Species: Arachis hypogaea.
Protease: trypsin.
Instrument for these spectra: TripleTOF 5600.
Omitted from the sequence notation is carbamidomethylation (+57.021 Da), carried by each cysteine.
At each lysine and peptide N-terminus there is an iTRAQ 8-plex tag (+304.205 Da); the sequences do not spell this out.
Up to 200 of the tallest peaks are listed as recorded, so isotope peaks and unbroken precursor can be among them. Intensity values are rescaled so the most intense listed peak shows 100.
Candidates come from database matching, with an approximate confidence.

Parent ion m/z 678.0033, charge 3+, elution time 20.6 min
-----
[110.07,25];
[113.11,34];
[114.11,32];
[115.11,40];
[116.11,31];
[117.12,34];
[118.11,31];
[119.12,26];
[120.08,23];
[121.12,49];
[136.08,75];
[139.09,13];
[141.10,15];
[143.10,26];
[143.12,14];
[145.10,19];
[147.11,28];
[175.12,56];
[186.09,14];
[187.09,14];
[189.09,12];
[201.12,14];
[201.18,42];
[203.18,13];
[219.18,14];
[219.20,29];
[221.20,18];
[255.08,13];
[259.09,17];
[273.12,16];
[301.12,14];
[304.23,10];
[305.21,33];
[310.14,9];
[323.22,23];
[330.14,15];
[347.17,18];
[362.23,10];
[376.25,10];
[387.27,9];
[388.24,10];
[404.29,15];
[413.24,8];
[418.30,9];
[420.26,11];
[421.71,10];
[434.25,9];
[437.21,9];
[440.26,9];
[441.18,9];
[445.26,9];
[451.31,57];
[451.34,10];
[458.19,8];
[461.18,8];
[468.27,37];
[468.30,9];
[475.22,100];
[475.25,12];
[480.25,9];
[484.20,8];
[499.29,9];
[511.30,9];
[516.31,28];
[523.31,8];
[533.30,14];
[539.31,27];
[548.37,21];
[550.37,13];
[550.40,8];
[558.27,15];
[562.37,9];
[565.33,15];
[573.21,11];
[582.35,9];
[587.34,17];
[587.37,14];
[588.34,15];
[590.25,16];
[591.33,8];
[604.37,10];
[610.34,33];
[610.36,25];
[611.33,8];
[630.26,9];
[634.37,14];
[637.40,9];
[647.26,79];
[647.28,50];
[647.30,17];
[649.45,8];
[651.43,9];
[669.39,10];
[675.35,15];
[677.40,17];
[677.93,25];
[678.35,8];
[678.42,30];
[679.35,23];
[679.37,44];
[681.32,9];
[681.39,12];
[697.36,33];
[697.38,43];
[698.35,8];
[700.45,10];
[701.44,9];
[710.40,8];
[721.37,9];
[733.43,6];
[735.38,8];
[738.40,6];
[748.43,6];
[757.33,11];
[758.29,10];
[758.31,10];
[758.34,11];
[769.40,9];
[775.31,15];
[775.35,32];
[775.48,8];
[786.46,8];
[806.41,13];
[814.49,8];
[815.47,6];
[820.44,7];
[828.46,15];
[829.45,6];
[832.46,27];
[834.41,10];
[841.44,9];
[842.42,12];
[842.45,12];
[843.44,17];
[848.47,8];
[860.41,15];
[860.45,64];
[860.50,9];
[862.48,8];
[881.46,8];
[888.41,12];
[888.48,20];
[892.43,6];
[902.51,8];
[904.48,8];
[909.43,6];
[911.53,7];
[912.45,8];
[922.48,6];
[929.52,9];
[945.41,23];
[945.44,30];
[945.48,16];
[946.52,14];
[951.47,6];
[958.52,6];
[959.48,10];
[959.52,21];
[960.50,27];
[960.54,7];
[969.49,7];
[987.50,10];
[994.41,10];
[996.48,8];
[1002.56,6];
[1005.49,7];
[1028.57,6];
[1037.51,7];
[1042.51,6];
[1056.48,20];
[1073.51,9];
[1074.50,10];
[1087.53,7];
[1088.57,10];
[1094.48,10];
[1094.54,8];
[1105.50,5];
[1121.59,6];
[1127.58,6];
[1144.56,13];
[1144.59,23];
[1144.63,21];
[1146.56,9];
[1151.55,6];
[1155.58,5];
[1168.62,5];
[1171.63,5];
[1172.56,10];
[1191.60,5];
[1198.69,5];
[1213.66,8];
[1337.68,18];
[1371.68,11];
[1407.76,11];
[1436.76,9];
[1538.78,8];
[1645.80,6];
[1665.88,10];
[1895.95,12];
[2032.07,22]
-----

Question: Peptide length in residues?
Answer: It has 17 residues.

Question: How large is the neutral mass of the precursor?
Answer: It comes to 2030.988 Da, via (m/z − 1.00728) × 3.

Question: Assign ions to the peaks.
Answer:
tag reporter 113.11
tag reporter 114.11
tag reporter 115.11
tag reporter 116.11
tag reporter 117.12
tag reporter 118.11
tag reporter 119.12
tag reporter 121.12
immonium Y 136.08
y1 175.12
y2-NH3 273.12
cleaved tag 305.21
y3-NH3 330.14
y3 347.17
b1 468.27
y5 475.22
b2 539.31
a3 582.35
y6 590.25
b3 610.36
y7-NH3 630.26
y7 647.28
a4 669.39
b4 697.38
y8-H2O 757.33
y8-NH3 758.31
y8 775.35
b5-H2O 842.45
b5 860.45
y9 888.41
y10 945.44
b6 959.52
y11-NH3 1056.48
y11 1073.51
b8-NH3 1127.58
b8 1144.59
y12 1172.56

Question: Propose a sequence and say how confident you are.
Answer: YAASYVQGLQGN(+0.98)GAGDR (prob. 99%)